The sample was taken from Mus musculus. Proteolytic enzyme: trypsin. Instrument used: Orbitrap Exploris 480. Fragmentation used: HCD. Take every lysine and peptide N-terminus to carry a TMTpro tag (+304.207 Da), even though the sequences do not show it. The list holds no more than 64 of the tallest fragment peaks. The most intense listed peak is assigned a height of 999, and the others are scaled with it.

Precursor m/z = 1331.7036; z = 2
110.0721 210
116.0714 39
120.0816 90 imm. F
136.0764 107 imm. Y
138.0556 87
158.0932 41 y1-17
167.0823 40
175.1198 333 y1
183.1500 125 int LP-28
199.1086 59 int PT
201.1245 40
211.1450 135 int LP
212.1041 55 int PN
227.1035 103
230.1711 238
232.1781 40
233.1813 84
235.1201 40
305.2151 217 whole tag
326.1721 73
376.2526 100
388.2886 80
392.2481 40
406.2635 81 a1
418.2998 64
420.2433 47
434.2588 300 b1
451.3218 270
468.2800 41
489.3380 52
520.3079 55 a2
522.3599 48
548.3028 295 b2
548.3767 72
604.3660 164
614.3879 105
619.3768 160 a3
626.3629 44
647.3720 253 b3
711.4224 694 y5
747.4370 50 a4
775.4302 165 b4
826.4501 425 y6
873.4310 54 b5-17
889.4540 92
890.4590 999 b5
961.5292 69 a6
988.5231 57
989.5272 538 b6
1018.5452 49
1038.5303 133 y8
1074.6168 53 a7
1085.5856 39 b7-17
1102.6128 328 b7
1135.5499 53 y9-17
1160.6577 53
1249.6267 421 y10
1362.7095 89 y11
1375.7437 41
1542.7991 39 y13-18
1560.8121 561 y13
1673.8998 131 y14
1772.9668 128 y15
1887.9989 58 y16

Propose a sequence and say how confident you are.
1) ENVQDVLPTLPNPDDYFLLR (good)

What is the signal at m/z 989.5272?
The identity of the m/z 989.5272 peak is b6: the first 6 residues (ENVQDV), charge 1+.

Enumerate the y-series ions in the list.
y1, y5, y6, y8, y10, y11, y13, y14, y15 and y16.